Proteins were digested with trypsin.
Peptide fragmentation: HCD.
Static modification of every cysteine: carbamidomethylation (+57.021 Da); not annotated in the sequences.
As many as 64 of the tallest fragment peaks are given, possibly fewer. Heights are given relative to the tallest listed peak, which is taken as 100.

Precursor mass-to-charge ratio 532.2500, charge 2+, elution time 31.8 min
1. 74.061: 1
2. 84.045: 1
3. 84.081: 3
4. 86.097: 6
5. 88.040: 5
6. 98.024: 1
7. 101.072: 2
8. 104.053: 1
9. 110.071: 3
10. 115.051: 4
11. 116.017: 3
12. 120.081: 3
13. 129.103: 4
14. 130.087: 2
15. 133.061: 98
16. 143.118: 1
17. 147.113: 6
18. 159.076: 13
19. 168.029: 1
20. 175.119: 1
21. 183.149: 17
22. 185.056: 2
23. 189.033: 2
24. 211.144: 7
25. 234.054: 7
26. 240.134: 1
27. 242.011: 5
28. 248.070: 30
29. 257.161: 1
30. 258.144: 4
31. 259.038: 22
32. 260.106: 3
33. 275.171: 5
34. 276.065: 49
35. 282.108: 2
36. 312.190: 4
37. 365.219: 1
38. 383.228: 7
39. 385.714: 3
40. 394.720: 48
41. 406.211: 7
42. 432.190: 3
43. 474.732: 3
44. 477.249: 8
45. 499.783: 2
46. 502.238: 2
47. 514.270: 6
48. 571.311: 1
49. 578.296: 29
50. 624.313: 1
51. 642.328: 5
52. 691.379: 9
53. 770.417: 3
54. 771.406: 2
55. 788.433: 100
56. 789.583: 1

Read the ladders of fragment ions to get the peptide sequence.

With a charge of 2+, the precursor at m/z 532.2500 amounts to 1062.485 Da as a neutral molecule.

y series, reading in from the C-terminus, initial value water plus a proton (19.018):
y1 147.113: +128.095 = K
y2 275.171: +128.058 = Q
y3 406.211: +131.040 = M
y4 477.249: +71.038 = A
y5 578.296: +101.047 = T
y6 691.379: +113.083 = L/I
y7 788.433: +97.054 = P
Spacing between the final y ion and MH+: 275.06 = a gap consistent with C(+57.02) + D

What the steps support is [275.06]PLTAMQK; they leave the rest open. Read L as L or I.

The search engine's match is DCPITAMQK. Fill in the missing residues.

DC(+57.02) accounts for the 275.06 gap (calc. 275.058).
The whole peptide comes to 1062.484 Da, against 1062.485 measured.

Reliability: 0.99
Annotated peaks:
74.061  T immonium
84.045  Q-NH3 immonium
84.081  K-NH3 immonium
86.097  L/I immonium
88.040  a1+
101.072  Q immonium
104.053  M immonium
129.103  y1-H2O+
130.087  y1-NH3+
147.113  y1+
183.149  internal PI-CO
211.144  internal PI
248.070  a2+
257.161  y2-H2O+
258.144  y2-NH3+
260.106  internal MQ
275.171  y2+
276.065  b2+
312.190  internal PIT
383.228  internal PITA
385.714  y7-H2O++
394.720  y7++
406.211  y3+
432.190  internal TAMQ
474.732  y8++
477.249  y4+
514.270  internal PITAM
578.296  y5+
642.328  internal PITAMQ
691.379  y6+
770.417  y7-H2O+
771.406  y7-NH3+
788.433  y7+